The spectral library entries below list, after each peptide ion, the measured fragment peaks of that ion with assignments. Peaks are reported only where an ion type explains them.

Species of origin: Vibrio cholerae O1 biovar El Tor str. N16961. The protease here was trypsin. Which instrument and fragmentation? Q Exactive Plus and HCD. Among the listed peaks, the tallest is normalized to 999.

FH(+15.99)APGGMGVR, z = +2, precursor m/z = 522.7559
120.080 730 imm F
155.081 69 int. PG
175.118 314 y1
283.117 385 b2-H2O
301.129 125 b2
331.207 122 y3
337.175 363 y7++
372.165 66 b3
372.694 65 y8++
519.268 164 y5
576.290 445 y6
673.342 999 y7
744.379 290 y8
880.405 299 y9-NH3
897.430 94 y9
Estimated probability: 0.90

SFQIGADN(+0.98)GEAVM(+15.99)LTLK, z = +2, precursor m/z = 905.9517
101.071 999 imm Q
120.080 310 imm F
129.102 161 y1-H2O
207.111 519 a2
235.106 409 b2
260.196 81 y2
363.163 786 b3
476.245 91 b4
621.356 159 y5
720.430 85 y6
791.461 107 y7
977.518 157 y9
1092.544 104 y10
1207.576 106 y11
1271.629 298 y13-CH4SO
1278.599 157 y12
1335.629 628 y13
1337.585 105 b13
Estimated probability: 0.99

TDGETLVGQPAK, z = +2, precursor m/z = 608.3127
101.071 154 imm Q
129.102 837 y1-H2O
130.086 168 y1-NH3
147.112 305 y1
187.070 182 int. GE
189.086 342 a2
199.070 349 b2-H2O
217.081 510 b2
274.102 291 b3
315.201 999 y3
385.132 146 b4-H2O
403.144 158 b4
500.280 717 y5
599.263 120 b6-H2O
599.348 621 y6
712.434 488 y7
813.481 674 y8
999.547 428 y10
Estimated probability: 0.99

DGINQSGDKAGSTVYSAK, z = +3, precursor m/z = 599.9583
129.102 708 y1-H2O
130.084 182 y1-NH3
136.075 236 imm Y
145.060 169 a2
147.112 366 y1
173.055 188 b2
218.149 276 y2
243.108 382 int. NQ
258.144 276 a3
286.139 258 b3
305.181 519 y3
468.244 630 y4
506.276 162 y10++
567.313 235 y5
592.299 189 y12++
635.815 694 y13++
668.361 199 y6
690.839 214 y14-H2O++
691.334 433 y14-NH3++
699.844 180 y14++
748.354 357 y15-NH3++
755.391 237 y7
756.865 999 y15++
812.412 906 y8
883.449 807 y9
1011.549 151 y10
1183.588 164 y12
1270.623 255 y13
Estimated probability: 0.99